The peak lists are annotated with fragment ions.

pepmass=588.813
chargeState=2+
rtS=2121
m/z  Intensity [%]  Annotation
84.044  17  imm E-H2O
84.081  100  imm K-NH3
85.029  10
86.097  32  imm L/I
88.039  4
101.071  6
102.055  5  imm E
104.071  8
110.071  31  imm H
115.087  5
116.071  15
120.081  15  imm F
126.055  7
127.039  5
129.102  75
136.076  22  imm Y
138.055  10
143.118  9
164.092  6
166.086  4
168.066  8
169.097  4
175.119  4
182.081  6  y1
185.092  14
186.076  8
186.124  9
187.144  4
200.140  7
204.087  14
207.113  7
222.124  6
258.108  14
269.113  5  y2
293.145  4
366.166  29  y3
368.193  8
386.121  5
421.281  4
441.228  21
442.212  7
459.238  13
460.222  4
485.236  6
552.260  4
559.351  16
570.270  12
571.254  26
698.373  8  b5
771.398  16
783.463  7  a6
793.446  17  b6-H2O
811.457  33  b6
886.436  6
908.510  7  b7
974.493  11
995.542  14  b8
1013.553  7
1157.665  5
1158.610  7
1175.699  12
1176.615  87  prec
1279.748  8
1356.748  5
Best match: HFREKLPSY [99%]
Bonds covered: 4 of 8
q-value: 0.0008
Protein match: ATP-dependent DNA/RNA helicase DHX36 (DHX36, Q9H2U1)
Protein positions: 202-210
Precursor neutral mass: 1175.611 Da
Order not fixed by the main ion series: H1-K5

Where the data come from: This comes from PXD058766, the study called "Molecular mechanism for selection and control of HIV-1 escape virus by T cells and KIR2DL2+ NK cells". The study covers Homo sapiens and Human immunodeficiency virus 1. Sample conditions: strain: CD4.221-C*12:02; material: B lymphoblastoid cells; treatment: HIV-1 NL4-3 PolV472A infection; genotype: virus Pol V472A mutant; time: 3 days post infection; extract: HLA class I peptides (W6/32 immunoprecipitation); fraction: odd fraction pool. No digest: the peptides were measured without adding a protease. For these measurements the instrument was Q Exactive HF.